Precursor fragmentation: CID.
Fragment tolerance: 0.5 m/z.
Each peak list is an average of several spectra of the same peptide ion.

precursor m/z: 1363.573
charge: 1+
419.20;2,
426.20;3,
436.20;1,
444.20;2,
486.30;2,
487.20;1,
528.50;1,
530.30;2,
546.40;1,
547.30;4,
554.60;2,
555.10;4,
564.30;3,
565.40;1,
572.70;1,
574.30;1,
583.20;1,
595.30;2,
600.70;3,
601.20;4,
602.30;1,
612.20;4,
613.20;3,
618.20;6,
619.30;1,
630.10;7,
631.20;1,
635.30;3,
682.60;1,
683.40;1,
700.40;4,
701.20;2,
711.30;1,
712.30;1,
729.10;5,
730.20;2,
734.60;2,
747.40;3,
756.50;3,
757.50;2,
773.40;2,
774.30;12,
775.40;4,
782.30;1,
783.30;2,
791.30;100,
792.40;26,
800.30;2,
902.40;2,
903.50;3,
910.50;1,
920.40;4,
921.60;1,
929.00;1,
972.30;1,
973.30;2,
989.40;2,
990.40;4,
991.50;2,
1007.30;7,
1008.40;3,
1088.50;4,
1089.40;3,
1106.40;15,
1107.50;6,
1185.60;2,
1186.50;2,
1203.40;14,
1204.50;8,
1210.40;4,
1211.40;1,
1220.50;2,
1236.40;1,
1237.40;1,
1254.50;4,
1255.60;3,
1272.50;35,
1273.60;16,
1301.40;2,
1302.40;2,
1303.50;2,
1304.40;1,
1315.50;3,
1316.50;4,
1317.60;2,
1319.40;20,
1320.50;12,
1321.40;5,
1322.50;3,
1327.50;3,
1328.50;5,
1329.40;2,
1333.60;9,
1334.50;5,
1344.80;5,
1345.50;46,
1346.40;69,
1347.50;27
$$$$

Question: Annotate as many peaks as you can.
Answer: y7-NH3+ at 774.30, y7-NH3+ isotope at 775.40, y7+ at 791.30, y7+ isotope at 792.40, y10+ at 1106.40, y10+ isotope at 1107.50, y11-NH3+ at 1203.40, y11-NH3+ isotope at 1204.50, p-H2O+ at 1345.50, p-NH3+ at 1346.40

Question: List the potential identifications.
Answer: C[Pyro-carbamidomethyl]NVSEGVAQC[Carbamidomethyl]TR, 0.99

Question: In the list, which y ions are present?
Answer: y7 and y10.

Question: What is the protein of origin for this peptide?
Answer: Triosephosphate isomerase (Tpi1, P48500), residues 195 to 206.

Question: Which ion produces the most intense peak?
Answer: m/z 791.30 represents y7+, namely the last 7 residues (GVAQCTR), charge 1+.